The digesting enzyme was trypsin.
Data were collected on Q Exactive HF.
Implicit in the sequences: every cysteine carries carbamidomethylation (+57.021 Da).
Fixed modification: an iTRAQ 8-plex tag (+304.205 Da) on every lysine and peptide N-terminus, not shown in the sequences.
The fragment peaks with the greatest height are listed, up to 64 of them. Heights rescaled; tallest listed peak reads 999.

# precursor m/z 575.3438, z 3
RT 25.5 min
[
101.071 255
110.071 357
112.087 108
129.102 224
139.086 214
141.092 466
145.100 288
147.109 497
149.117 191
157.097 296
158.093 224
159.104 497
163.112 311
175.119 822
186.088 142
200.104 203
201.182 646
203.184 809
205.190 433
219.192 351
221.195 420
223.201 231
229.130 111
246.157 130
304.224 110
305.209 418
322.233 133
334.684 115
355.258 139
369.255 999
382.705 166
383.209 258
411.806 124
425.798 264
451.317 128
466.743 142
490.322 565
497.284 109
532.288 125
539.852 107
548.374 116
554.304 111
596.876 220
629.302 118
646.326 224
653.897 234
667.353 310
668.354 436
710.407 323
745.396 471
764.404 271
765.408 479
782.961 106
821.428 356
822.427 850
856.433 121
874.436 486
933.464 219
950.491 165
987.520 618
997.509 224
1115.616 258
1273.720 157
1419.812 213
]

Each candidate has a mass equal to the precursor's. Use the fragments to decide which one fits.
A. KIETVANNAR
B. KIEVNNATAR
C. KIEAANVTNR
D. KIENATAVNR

KIEVNNATAR, option B.

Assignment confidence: 0.99
Peaks accounted for: 112.087 [R-NH3 immonium]; 158.093 [y1-NH3]; 175.119 [y1]; 229.130 [y2-NH3]; 246.157 [y2]; 305.209 [cleaved tag]; 369.255 [b1 2+]; 425.798 [b2 2+]; 490.322 [b3 2+]; 532.288 [y5]; 539.852 [b4 2+]; 596.876 [b5 2+]; 629.302 [y6-NH3]; 646.326 [y6]; 653.897 [b6 2+]; 745.396 [y7]; 856.433 [y8-H2O]; 874.436 [y8]; 987.520 [y9]